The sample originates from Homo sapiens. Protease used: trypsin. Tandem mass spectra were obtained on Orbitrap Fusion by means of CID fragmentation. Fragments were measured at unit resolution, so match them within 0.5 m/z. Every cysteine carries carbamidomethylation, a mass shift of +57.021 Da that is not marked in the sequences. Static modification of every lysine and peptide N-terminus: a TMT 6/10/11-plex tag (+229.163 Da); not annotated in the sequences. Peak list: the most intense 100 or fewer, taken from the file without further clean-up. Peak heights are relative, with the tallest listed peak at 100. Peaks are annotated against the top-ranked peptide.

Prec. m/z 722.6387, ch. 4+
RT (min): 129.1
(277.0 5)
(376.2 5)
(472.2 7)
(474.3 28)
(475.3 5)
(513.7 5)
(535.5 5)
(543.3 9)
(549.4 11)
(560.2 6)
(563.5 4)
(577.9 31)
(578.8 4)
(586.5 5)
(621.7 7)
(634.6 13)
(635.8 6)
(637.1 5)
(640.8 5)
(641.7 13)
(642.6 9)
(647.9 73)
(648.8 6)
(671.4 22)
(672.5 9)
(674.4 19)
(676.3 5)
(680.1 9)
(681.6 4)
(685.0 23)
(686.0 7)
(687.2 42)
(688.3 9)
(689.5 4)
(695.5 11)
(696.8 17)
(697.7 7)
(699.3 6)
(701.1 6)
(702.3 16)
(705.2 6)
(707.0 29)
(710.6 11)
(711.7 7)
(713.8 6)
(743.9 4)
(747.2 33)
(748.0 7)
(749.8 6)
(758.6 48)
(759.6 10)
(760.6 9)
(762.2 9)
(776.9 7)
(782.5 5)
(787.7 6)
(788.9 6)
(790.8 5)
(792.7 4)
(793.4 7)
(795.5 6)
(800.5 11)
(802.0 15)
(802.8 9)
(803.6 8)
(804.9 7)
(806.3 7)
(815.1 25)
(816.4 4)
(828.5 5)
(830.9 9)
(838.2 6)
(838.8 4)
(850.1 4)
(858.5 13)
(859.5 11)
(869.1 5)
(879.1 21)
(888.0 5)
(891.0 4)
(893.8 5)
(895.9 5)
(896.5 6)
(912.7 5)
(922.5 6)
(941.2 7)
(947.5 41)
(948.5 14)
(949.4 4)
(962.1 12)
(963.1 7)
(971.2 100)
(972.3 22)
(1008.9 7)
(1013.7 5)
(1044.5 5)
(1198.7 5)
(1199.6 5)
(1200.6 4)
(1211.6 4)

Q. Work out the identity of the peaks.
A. 376.2 y1 +K, 549.4 y8(2+), 577.9 y9(2+) +G, 634.6 y10(2+) +L, 685.0 y11(2+) +T, 758.6 y12(2+) +F, 815.1 y13(2+) +L, 879.1 y14(2+) +Q, 971.2 y16(2+) +PS, 647.9 y16(3+), 696.8 y17(3+) +M[+15.9949], 472.2 b2 +LE, 543.3 b3 +A, 671.4 b4 +Q, 800.5 b5 +E, 947.5 b6 +M[+15.9949], 962.1 y16-H2O(2+), 802.0 b12-H2O(2+), 858.5 b13-H2O(2+), 672.5 b4 iso1, 948.5 b6 iso1

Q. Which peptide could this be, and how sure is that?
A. LEAQEM[+15.9949]PSQLFTLGASEHSPLK
Confidence in the match: 0.99

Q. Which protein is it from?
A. Nectin-2 (NECTIN2, Q92692), residues 415 to 436.